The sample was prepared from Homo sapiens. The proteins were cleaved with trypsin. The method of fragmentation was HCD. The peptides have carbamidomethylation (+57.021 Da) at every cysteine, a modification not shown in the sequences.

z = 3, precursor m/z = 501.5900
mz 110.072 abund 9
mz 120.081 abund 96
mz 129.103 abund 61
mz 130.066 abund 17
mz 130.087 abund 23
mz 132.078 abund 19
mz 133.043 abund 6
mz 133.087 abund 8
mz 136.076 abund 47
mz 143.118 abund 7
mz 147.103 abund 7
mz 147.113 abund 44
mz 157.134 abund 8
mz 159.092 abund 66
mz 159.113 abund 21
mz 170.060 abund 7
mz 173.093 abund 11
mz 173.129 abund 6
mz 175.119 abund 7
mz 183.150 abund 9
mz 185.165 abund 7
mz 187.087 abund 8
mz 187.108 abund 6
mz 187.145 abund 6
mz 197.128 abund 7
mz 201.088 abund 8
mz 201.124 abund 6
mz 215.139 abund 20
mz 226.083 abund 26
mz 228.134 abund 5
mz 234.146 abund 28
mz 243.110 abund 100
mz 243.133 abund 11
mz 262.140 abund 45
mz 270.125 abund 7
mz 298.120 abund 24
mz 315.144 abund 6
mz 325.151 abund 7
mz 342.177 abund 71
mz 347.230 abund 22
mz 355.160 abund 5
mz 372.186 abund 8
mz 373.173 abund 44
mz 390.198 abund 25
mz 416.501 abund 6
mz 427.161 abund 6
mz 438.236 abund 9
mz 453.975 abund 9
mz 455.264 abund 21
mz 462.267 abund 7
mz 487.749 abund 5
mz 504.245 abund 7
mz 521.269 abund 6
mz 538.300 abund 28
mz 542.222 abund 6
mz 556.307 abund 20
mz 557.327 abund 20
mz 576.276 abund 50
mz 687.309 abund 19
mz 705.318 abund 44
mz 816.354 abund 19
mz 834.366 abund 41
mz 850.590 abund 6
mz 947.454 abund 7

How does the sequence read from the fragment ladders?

For precursor m/z 501.5900 and charge 3+: neutral mass 1501.748 Da.

y fragments, read from the C-terminus, starting with one water and one proton (19.018):
y1 147.113: +128.095 = K
y2 262.140: +115.027 = D
y3 390.198: +128.058 = Q
y4 576.276: +186.078 = W
y5 705.318: +129.042 = E
y6 834.366: +129.048 = E
y7 947.454: +113.088 = L/I
Last y ion to MH+: 555.30 = an unresolved gap

b ladder (N-terminus first), start = proton (1.007):
b2 243.110: +242.103 = possibly N + Q (order not shown)
b3 342.177: +99.067 = V
b4 455.264: +113.087 = L/I
b5 556.307: +101.043 = T

These steps get as far as {242.103}VLTLEEWQDK, leaving the gaps open. Each L may be isoleucine.

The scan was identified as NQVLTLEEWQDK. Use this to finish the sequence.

NQ accounts for the 242.103 gap (calc. 242.102).
The peptide's calculated mass is 1501.741 Da.

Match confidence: 99%
Interpreted peaks: y1 +K = 147.11, y2 +D = 262.14, y3 +Q = 390.20, y4 +W = 576.28, y5 +E = 705.32, y6 +E = 834.37, y7 +L = 947.45, b2 +NQ = 243.11, b3 +V = 342.18, b4 +L = 455.26, b5 +T = 556.31, y1-H2O = 129.10, y1-NH3 = 130.09, y3-H2O = 372.19, y3-NH3 = 373.17, y3-NH3++ = 187.09, y5-H2O = 687.31, y6-H2O = 816.35, b2-NH3 = 226.08, b3-NH3 = 325.15, b4-NH3 = 438.24, b5-H2O = 538.30, int. LT-CO = 187.15, int. LT-H2O = 197.13, int. LT = 215.14, int. QV = 228.13, int. LE = 243.13, int. WQ = 315.14, imm. W = 159.09